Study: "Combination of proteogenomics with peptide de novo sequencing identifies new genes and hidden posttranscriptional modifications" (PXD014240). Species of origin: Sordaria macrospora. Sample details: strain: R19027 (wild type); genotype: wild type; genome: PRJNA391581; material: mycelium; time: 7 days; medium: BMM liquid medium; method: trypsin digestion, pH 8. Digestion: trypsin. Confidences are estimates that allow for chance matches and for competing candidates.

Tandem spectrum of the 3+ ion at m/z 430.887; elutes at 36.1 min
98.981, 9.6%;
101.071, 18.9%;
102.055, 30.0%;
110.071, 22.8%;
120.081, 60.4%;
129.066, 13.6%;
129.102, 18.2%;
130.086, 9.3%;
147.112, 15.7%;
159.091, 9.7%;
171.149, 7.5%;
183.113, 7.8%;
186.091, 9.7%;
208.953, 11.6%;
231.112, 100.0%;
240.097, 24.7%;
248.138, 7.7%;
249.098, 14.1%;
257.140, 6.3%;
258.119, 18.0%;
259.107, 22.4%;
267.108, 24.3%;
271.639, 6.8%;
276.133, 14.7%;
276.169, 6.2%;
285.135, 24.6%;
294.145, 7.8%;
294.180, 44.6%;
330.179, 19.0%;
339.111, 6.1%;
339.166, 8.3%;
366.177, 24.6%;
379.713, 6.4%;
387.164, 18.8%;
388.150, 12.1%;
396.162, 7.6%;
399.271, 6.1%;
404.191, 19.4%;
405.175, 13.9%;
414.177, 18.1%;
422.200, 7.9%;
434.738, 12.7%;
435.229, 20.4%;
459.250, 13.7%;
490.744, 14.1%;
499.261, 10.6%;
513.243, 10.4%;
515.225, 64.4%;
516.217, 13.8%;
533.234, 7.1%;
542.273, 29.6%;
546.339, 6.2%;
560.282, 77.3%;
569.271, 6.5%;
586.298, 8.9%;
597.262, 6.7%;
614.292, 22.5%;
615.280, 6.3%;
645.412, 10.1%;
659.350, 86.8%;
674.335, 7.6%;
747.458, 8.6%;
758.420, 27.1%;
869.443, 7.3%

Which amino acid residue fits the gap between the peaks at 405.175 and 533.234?
They sit 128.059 apart, and that matches glutamine (Q) (residue mass 128.059).

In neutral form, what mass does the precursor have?
From (m/z − 1.00728) × 3 we get 1289.639 Da.

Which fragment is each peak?
147.11 y(1)
294.18 y(2)
560.28 y(4)
659.35 y(5)
330.18 y(5)^2
758.42 y(6)
379.71 y(6)^2
276.13 b(2)
405.18 b(3)
533.23 b(4)
129.10 y(1)-H2O
130.09 y(1)-NH3
276.17 y(2)-H2O
542.27 y(4)-H2O
271.64 y(4)-H2O^2
869.44 y(7)-NH3
434.74 y(7)-H2O^2
435.23 y(7)-NH3^2
499.26 y(8)-H2O^2
259.11 b(2)-NH3
387.16 b(3)-H2O
388.15 b(3)-NH3
515.23 b(4)-H2O
614.29 b(5)-H2O
615.28 b(5)-NH3
101.07 a(1)
248.14 a(2)
249.10 internal EH-H2O
257.14 internal HF-CO
267.11 internal EH
285.14 internal HF
366.18 internal VEH
396.16 internal EHF-H2O
414.18 internal EHF
513.24 internal VEHF
102.06 imm(E)
110.07 imm(H)
120.08 imm(F)

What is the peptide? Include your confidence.
* QFEQVVEHFK	99%

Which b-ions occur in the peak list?
b2, b3 and b4.

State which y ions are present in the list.
y1, y2, y4, y5 and y6.

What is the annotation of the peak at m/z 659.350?
The peak at m/z 659.350 is y(5): the last 5 residues (VEHFK), charge 1+.

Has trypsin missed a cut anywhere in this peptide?
No.